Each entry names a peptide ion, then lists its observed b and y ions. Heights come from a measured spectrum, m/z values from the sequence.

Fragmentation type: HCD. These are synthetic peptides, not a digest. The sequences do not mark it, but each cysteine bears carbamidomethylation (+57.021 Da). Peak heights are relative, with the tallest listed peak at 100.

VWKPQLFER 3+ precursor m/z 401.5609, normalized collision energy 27
175.119 6 y_1
226.119 4 y_3^2
286.155 3 b_2
304.162 3 y_2
395.216 28 y_6^2
450.261 3 b_7^2
451.230 10 y_3
459.264 42 y_7^2
552.303 21 y_8^2
564.314 8 y_4
692.373 4 y_5
789.425 100 y_6

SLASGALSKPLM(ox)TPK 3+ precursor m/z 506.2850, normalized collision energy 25
201.123 17 b_2
244.166 1 y_2
272.160 3 b_3
515.802 2 y_9^2
579.831 6 y_11^2
623.347 21 y_12^2
658.866 100 y_13^2
702.385 5 y_6
715.408 1 y_14^2
917.512 2 y_8

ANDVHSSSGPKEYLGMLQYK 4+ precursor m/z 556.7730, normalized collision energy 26
147.113 20 y_1
186.087 11 b_2
276.163 12 y_4^2
301.114 4 b_3
310.176 23 y_2
341.683 5 y_5^2
370.194 6 y_6^2
400.183 3 b_4
438.235 20 y_3
537.242 6 b_5
551.319 88 y_4
605.278 16 b_12^2
608.970 12 y_16^3
641.993 15 y_17^3
680.335 53 y_18^3
682.359 31 y_5
685.363 6 y_11^2
686.810 86 b_13^2
713.874 13 y_12^2
718.349 44 y_19^3
739.381 100 y_6
743.352 12 b_14^2
757.390 29 y_13^2
771.863 49 b_15^2
837.383 17 b_16^2
844.422 12 y_15^2
912.951 4 y_16^2

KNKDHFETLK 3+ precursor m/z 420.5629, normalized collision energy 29
147.113 100 y_1
243.145 6 b_2
260.197 14 y_2
312.167 6 b_5^2
361.245 17 y_3
387.711 22 y_6^2
445.224 6 y_7^2
450.222 8 b_7^2
490.287 22 y_4
500.746 33 b_8^2
509.272 31 y_8^2
557.288 17 b_9^2
566.293 61 y_9^2
623.326 8 b_5
637.356 42 y_5
774.414 31 y_6
889.441 19 y_7

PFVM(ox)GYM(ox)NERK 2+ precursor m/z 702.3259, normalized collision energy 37
147.113 3 y_1
245.128 100 b_2
303.214 11 y_2
344.197 24 b_3
432.257 3 y_3
457.213 2 y_7^2
491.232 5 b_4
530.731 5 y_8^2
546.299 6 y_4
580.265 2 y_9^2
693.335 6 y_5
856.398 4 y_6
913.420 17 y_7
1060.455 8 y_8
1159.523 4 y_9

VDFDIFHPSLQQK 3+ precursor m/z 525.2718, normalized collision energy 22
215.103 37 b_2
350.703 3 y_6^2
362.171 2 b_3
419.233 2 y_7^2
437.708 1 b_7^2
477.198 2 b_4
492.767 8 y_8^2
549.309 10 y_9^2
606.822 20 y_10^2
680.356 100 y_11^2
700.399 7 y_6
737.870 61 y_12^2
837.458 1 y_7

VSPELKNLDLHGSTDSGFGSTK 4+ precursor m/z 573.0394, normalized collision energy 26
147.113 3 y_1
187.108 15 b_2
270.145 4 y_5^2
298.656 1 y_6^2
342.172 2 y_7^2
392.214 11 y_4
539.282 6 y_5
590.765 3 y_12^2
596.304 6 y_6
626.318 2 y_18^3
647.307 11 y_13^2
669.332 2 y_19^3
683.336 5 y_7
701.683 100 y_20^3
704.821 1 y_14^2
730.694 33 y_21^3
798.363 2 y_8
803.907 4 b_15^2
818.384 3 y_16^2
875.934 4 b_17^2
882.432 1 y_17^2
938.974 4 y_18^2
1043.464 4 y_11

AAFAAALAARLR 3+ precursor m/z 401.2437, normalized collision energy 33
143.081 23 b_2
175.119 15 y_1
288.203 3 y_2
290.150 18 b_3
293.693 2 y_5^2
350.235 7 y_6^2
361.187 5 b_4
385.753 20 y_7^2
421.272 71 y_8^2
456.791 100 y_9^2
515.341 4 y_4
530.325 68 y_10^2
565.843 13 y_11^2
586.378 9 y_5
699.462 5 y_6
770.500 4 y_7
841.537 3 y_8
912.574 1 y_9

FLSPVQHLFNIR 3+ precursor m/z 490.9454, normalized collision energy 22
261.160 14 b_2
348.192 4 b_3
513.796 2 y_8^2
549.314 2 y_4
562.322 22 y_9^2
605.838 100 y_10^2
662.380 11 y_11^2
799.457 2 y_6
927.516 1 y_7

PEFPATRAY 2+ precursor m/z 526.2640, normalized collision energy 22
182.081 9 y_1
227.103 64 b_2
339.682 4 y_6^2
374.171 54 b_3
400.208 1 b_7^2
409.219 2 y_3
413.216 23 y_7^2
435.727 6 b_8^2
471.224 2 b_4
510.267 2 y_4
542.261 1 b_5
581.304 5 y_5
678.357 100 y_6
825.425 66 y_7
954.468 12 y_8

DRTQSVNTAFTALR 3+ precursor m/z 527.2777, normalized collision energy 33
175.119 11 y_1
230.648 2 y_4^2
251.124 2 b_4^2
272.135 3 b_2
288.203 5 y_2
294.640 5 b_5^2
304.182 3 y_5^2
344.175 2 b_6^2
359.240 16 y_3
373.183 3 b_3
401.196 2 b_7^2
451.720 13 b_8^2
460.288 45 y_4
501.242 13 b_4
588.274 42 b_5
607.356 100 y_5
678.393 30 y_6
687.342 34 b_6
779.441 16 y_7
801.385 20 b_7
893.484 22 y_8
902.433 7 b_8
973.470 7 b_9

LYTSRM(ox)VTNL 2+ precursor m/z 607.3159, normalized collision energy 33
132.102 12 y_1
246.145 29 y_2
277.155 40 b_2
347.193 8 y_3
378.202 6 b_3
384.689 3 b_6^2
434.223 3 b_7^2
484.747 4 b_8^2
541.769 7 b_9^2
550.774 2 y_9^2
621.336 8 b_5
749.397 3 y_6
768.371 15 b_6
836.429 19 y_7
867.439 24 b_7
937.477 100 y_8
968.487 37 b_8
1082.530 20 b_9
1100.541 18 y_9